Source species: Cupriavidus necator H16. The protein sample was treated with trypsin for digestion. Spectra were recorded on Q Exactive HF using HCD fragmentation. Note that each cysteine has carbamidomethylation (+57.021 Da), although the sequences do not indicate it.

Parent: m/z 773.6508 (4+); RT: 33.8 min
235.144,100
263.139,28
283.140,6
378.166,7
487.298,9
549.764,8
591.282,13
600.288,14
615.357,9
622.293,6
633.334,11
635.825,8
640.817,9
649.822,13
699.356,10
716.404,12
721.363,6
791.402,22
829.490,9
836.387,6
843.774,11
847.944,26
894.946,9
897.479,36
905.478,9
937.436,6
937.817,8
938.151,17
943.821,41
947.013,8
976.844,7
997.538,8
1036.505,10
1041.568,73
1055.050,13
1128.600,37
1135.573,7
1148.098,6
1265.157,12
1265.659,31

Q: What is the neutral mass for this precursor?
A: 3090.574 Da; that is (m/z − 1.00728) times 4.

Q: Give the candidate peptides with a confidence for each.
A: YVDGKPHSVDTVVLSTQHSPDITQAQIR
Chance of being right: 99%
Also possible: none found

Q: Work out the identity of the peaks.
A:
* 235.144 = a2
* 263.139 = b2
* 378.166 = b3
* 487.298 = y4
* 549.764 = b10++
* 591.282 = b11-H2O++
* 600.288 = b11++
* 615.357 = y5
* 633.334 = y11++
* 640.817 = b12-H2O++
* 649.822 = b12++
* 699.356 = b13++
* 716.404 = y6
* 791.402 = y14++
* 829.490 = y7
* 843.774 = y23+++
* 847.944 = y15++
* 897.479 = y16++
* 905.478 = y25+++
* 943.821 = y26+++
* 947.013 = y17++
* 976.844 = y27+++
* 997.538 = y18++
* 1041.568 = y9
* 1055.050 = y19++
* 1128.600 = y10
* 1148.098 = y21++
* 1265.157 = y23++
* 1265.659 = y11

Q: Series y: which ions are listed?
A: y4, y5, y6, y7, y9, y10, y11, y14, y15, y16, y17, y18, y19, y21, y23, y25, y26 and y27.

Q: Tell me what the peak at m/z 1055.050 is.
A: The annotation at m/z 1055.050 is y19++, which stands for the last 19 residues (DTVVLSTQHSPDITQAQIR), charge 2+.

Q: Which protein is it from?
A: S-adenosylmethionine synthase (metK, Q0KF39), residues 176 to 203.

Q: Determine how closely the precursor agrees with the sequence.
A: Compared with the calculated m/z (773.6506), the error amounts to +0.2 ppm.